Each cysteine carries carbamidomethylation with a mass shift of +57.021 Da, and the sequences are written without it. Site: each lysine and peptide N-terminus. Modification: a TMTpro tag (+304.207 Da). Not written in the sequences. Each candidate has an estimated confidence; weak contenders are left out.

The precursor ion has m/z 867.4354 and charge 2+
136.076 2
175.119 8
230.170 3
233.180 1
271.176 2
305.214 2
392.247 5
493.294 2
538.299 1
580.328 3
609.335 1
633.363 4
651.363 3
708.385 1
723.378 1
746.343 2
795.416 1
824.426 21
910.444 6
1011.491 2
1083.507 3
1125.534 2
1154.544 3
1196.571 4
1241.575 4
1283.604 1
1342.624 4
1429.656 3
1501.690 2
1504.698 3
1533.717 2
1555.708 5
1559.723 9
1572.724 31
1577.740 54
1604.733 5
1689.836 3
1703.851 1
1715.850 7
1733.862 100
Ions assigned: y1 +R (175.12) | y4 +SYL (538.30) | y5 +A (609.34) | y6 +N (723.38) | y7 +T (824.43) | y10 +GSD (1083.51) | y11 +A (1154.54) | y12 +S (1241.58) | y13 +T (1342.62) | b1 +S (392.25) | b2 +T (493.29) | b3 +S (580.33) | b4 +A (651.36) | b5 +G (708.39) | b6 +S (795.42) | b7 +D (910.44) | b8 +T (1011.49) | b9 +N (1125.53) | b10 +A (1196.57) | b11 +S (1283.60) | y2-NH3 (271.18) | precursor (1733.86) | Y immonium (136.08) | cleaved tag (305.21)
Call: STSAGSDTNASYLR
Estimated probability: 99%
Modifications: only the fixed ones | Monoisotopic mass: 1732.8552 Da | Share of listed intensity explained: 58% | Protein match: Ankyrin-3 isoform X13 (ANK3, A0A9F2R382) | Measured neutral mass: 1732.856 Da | Stretches of unproven order: Y12-L13

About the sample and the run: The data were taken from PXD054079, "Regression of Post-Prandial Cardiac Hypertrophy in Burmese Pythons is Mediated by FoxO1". Sample origin: Python bivittatus. The protease here was trypsin. Acquisition was done on Q Exactive HF-X. The software merged each recognised isotope cluster into one peak at charge 1.